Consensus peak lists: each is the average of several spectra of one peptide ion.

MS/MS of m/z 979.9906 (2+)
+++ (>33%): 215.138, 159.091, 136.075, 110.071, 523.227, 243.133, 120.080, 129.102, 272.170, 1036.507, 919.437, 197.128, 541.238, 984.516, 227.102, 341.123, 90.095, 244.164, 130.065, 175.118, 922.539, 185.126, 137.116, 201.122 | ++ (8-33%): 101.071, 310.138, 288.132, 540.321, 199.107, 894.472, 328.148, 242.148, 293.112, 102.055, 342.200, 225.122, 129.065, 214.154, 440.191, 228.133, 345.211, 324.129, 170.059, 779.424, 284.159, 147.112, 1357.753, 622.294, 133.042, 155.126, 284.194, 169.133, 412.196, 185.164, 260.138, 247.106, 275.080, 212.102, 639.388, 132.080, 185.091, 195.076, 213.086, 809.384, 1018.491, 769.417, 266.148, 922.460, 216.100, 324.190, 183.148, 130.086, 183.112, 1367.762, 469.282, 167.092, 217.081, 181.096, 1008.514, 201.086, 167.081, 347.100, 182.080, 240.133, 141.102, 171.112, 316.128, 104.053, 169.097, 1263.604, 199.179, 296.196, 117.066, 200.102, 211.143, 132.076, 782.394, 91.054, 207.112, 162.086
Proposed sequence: Q(deam)IVLNC(cam)GEEPSVVANTVK(deam) (0.60)
Labelled peaks:
- y15^2, 809.38
- b2 +Q(deam)I, 243.13
- b3 +V, 342.20
- y1-H2O, 130.09
- b2-H2O, 225.12
- b3-H2O, 324.19
- a1, 102.06
- a2, 215.14
- immonium C(cam), 133.04

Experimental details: The sample comes from Escherichia coli. The method of fragmentation was HCD.